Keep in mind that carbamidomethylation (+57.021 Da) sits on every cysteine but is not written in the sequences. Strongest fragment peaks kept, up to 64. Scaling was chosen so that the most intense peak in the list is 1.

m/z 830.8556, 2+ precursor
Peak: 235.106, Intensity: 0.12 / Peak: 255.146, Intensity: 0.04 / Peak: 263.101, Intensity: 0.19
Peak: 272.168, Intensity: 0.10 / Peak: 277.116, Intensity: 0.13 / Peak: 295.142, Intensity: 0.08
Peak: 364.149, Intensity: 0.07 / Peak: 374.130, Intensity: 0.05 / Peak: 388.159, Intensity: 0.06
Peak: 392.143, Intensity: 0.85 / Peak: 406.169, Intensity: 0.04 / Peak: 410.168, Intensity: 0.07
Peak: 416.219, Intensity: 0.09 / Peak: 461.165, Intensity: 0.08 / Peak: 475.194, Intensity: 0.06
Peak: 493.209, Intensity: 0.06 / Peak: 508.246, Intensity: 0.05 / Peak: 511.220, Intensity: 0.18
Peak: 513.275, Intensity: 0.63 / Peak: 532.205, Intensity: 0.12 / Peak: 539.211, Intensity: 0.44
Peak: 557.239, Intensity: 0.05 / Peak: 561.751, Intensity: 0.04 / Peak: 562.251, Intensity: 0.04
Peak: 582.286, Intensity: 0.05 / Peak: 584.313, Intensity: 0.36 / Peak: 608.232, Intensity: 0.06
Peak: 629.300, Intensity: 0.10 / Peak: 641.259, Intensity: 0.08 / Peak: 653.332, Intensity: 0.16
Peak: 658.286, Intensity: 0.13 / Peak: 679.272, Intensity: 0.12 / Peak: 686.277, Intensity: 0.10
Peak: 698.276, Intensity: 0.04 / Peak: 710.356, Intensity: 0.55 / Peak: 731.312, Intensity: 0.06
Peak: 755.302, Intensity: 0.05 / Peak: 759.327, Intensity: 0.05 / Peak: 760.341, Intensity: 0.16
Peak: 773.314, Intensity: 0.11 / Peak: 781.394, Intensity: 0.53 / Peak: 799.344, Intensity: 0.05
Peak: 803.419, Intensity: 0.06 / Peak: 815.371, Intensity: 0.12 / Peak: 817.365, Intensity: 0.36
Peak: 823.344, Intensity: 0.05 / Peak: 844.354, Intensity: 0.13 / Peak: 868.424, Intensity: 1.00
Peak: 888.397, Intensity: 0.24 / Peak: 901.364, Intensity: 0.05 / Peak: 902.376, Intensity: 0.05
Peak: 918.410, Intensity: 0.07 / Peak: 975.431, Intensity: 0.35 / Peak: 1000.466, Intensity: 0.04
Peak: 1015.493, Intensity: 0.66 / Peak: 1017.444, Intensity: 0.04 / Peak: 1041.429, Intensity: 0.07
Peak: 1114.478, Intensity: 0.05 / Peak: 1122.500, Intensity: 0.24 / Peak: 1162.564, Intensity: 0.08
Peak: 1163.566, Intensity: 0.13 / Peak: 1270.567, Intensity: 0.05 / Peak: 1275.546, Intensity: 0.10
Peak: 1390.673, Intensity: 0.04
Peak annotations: none made
Leading candidate: no reliable match

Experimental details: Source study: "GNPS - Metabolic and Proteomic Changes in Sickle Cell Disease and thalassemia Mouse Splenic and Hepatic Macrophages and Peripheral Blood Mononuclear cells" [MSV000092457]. The sample under study is from Mus musculus. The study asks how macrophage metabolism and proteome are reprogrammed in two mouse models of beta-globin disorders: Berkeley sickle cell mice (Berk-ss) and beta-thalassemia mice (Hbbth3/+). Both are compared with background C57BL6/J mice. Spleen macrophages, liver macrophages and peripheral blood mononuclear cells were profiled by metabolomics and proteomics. The sample: material: spleen macrophages; health: beta-thalassemia; genotype: Hbbth3/+ (heterozygous beta1/beta2 globin deletion). The digesting enzyme was trypsin. Tandem mass spectra were obtained on timsTOF Pro 2.